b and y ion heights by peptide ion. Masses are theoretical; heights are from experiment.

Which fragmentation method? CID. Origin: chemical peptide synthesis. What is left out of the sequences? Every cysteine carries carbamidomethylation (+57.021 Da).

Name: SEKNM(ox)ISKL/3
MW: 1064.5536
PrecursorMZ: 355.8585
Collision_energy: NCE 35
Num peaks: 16
132.102 2 y1
217.082 22 b2
230.114 1 b4++
260.197 2 y2
303.631 17 b5++
304.178 8 y5++
345.177 2 b3
347.229 57 y3
425.247 100 y7++
459.220 4 b4
460.313 20 y4
467.737 4 b8++
489.768 29 y8++
606.255 9 b5
607.348 3 y5
721.391 1 y6

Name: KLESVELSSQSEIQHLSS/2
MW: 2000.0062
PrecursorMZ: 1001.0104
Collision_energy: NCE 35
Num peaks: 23
371.229 3 b3
443.225 8 y4
458.261 1 b4
557.329 7 b5
558.270 3 y10++
571.283 6 y5
658.328 3 y12++
659.330 2 b12++
684.367 7 y6
686.372 11 b6
722.849 1 y13++
772.384 2 y14++
799.456 22 b7
813.410 5 y7
815.900 2 y15++
848.431 48 b15++
880.421 5 y16++
886.488 17 b8
900.442 14 y8
904.973 100 b16++
936.963 3 y17++
948.489 69 b17++
973.520 28 b9

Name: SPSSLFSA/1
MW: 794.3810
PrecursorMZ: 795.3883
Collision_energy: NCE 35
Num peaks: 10
272.124 2 b3
324.155 3 y3
359.156 4 b4
437.239 8 y4
472.240 41 b5
524.271 8 y5
611.304 5 y6
619.309 100 b6
706.341 41 b7
708.356 3 y7

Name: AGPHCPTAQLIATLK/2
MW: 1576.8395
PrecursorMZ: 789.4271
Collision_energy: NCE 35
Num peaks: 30
260.197 2 y2
361.245 4 y3
363.178 9 b4
432.282 13 y4
460.706 3 b9++
517.248 17 b10++
523.208 32 b5
545.366 5 y5
573.790 11 b11++
608.342 3 y11++
609.308 6 b12++
620.261 2 b6
658.450 5 y6
659.832 8 b13++
676.871 8 y12++
716.374 5 b14++
721.309 4 b7
725.398 32 y13++
753.909 9 y14++
857.545 2 y8
920.404 8 b9
958.593 4 y9
1033.488 11 b10
1055.646 100 y10
1146.572 17 b11
1215.677 36 y11
1217.609 11 b12
1318.657 6 b13
1352.735 10 y12
1431.741 3 b14

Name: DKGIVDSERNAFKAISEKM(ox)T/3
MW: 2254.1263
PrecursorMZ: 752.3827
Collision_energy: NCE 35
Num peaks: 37
244.129 2 b2
267.101 4 y2
301.151 2 b3
395.196 3 y3
398.199 2 y7++
414.235 4 b4
462.247 3 y8++
513.303 5 b5
524.238 2 y4
535.781 1 y9++
571.300 1 y10++
593.297 5 b11++
611.271 10 y5
628.330 14 b6
666.831 9 b12++
706.372 22 y12++
715.362 5 b7
724.355 10 y6
730.878 40 b13++
766.397 10 b14++
795.392 11 y7
814.409 25 y14++
822.939 24 b15++
844.405 3 b8
866.455 6 b16++
871.923 13 y15++
921.457 47 y16++
923.487 8 y8
930.976 20 b17++
977.999 6 y17++
995.024 100 b18++
1000.506 1 b9
1006.510 73 y18++
1068.541 1 b19++
1070.555 2 y9
1185.586 2 b11
1332.654 3 b12

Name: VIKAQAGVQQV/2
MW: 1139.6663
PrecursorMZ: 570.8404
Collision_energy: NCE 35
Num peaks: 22
213.160 13 b2
246.145 16 y2
341.255 16 b3
374.203 38 y3
384.242 6 b8++
412.292 12 b4
448.272 15 b9++
464.764 18 y9++
473.272 5 y4
512.301 80 b10++
521.306 10 y10++
530.293 33 y5
540.350 70 b5
601.330 52 y6
611.388 59 b6
668.409 8 b7
729.389 10 y7
767.477 100 b8
800.426 88 y8
895.536 54 b9
928.521 77 y9
1023.595 1 b10

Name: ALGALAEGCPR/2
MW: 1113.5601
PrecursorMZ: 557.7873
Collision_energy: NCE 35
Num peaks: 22
175.119 3 y1
185.128 6 b2
242.150 11 b3
272.172 21 y2
313.187 29 b4
401.697 3 y7++
426.271 43 b5
432.202 18 y3
437.216 2 y8++
465.727 17 y9++
489.224 64 y4
497.308 35 b6
522.269 4 y10++
618.266 56 y5
626.351 36 b7
683.372 13 b8
689.304 100 y6
802.388 44 y7
843.403 20 b9
873.425 4 y8
930.446 20 y9
940.456 2 b10

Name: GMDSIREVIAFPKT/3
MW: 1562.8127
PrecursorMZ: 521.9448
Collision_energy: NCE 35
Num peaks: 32
246.644 2 y4++
248.160 4 y2
282.163 3 y5++
330.660 7 b6++
338.705 17 y6++
345.213 25 y3
388.239 3 y7++
391.128 15 b4
395.182 15 b7++
444.716 82 b8++
452.761 1 y8++
492.282 59 y4
501.258 100 b9++
504.212 29 b5
530.811 9 y9++
536.776 38 b10++
563.319 98 y5
587.353 28 y10++
610.311 21 b11++
658.837 11 b12++
660.313 7 b6
676.403 94 y6
688.383 2 y12++
722.884 25 b13++
753.903 1 y13++
775.471 4 y7
789.356 11 b7
888.424 33 b8
904.514 2 y8
1001.508 4 b9
1072.546 4 b10
1219.614 3 b11

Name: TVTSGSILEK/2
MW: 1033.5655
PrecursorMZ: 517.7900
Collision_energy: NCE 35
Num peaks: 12
201.123 25 b2
276.155 1 y2
302.171 5 b3
389.239 4 y3
417.732 9 y8++
502.324 2 y4
589.356 2 y5
646.341 9 b7
733.409 11 y7
759.425 1 b8
834.457 100 y8
888.467 2 b9

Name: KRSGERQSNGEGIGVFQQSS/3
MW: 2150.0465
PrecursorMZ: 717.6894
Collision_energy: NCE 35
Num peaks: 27
285.203 2 b2
321.140 4 y3
449.199 3 y4
522.271 3 b9++
550.781 2 b10++
558.299 2 b5
596.267 12 y5
615.303 20 b11++
643.813 8 b12++
695.336 4 y6
700.355 65 b13++
728.866 10 b14++
752.357 5 y7
778.400 100 b15++
842.459 3 b7
851.935 70 b16++
861.906 1 y16++
865.441 2 y8
890.416 1 y17++
915.964 74 b17++
922.463 6 y9
929.491 2 b8
933.932 1 y18++
979.993 40 b18++
1011.983 14 y19++
1023.509 3 b19++
1043.534 2 b9